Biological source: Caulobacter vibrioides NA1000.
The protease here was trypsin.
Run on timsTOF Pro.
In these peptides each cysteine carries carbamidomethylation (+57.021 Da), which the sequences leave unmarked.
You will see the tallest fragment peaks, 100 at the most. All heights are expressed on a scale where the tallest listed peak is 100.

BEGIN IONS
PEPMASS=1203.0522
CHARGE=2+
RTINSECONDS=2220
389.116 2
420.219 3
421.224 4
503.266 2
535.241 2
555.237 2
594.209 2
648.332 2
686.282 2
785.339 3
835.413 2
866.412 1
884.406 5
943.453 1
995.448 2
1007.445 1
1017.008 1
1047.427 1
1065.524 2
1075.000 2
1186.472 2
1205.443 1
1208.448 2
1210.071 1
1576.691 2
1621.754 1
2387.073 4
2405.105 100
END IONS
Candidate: GEADQGGAVVGEAAQTMGQIDASSR, probability 90%
PTMs: none | Formula: C95H157N31O40S | Theoretical neutral mass: 2404.0925 Da | Precursor error: -1.1 ppm | Intensity explained: 76% | Bonds covered: 7 of 24 | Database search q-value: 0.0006 | From protein: Methyl-accepting chemotaxis protein (CCNA_02935, A0A0H3CDH1) | Measured neutral mass: 2404.090 Da
Labelled peaks: 420.219 y4; 535.241 y5; 648.332 y6; 1017.008 y21²⁺; 686.282 b8; 785.339 b9; 884.406 b10; 866.412 b10-H2O; 2405.105 precursor